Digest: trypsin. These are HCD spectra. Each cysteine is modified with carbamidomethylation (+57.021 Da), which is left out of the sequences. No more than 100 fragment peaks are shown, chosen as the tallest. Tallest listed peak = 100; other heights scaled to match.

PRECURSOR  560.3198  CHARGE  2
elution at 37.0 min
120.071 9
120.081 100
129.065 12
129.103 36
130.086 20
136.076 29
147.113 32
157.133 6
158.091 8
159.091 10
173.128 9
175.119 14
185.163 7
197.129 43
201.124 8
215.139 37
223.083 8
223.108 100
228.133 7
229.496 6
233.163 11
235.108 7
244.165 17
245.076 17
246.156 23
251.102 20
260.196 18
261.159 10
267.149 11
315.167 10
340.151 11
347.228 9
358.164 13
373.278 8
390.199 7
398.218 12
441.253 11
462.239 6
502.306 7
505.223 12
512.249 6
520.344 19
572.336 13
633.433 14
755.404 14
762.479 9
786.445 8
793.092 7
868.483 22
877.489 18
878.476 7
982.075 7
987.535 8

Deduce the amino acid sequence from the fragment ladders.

Precursor m/z = 560.3198, charge = 2+, neutral mass = 1118.625 Da.

With water plus a proton (19.018) as the starting point, the y ladder from the C-terminus reads:
y1 147.113: +128.095 = K
y2 260.196: +113.083 = L/I
y3 373.278: +113.082 = L/I
y4 520.344: +147.066 = F
y5 633.433: +113.089 = L/I
y6 762.479: +129.046 = E
y7 877.489: +115.010 = D
From: last y ion; to: whole peptide (MH+); difference: 242.14 = tentatively E + L/I, or K + N, order unknown

What the steps support is [242.14 Da]DELFLLK; they leave the rest open. I and L are not distinguished.

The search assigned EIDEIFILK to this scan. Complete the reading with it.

242.14 = EI (calculated 242.127)
Calculated mass 1118.622 Da; observed 1118.625 Da.

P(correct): 99%
Fragment assignments:
120.081 → imm F
129.103 → y1-H2O
130.086 → y1-NH3
147.113 → y1
215.139 → a2
260.196 → y2
340.151 → b3-H2O
358.164 → b3
373.278 → y3
390.199 → EIF internal
520.344 → y4
633.433 → y5
762.479 → y6
877.489 → y7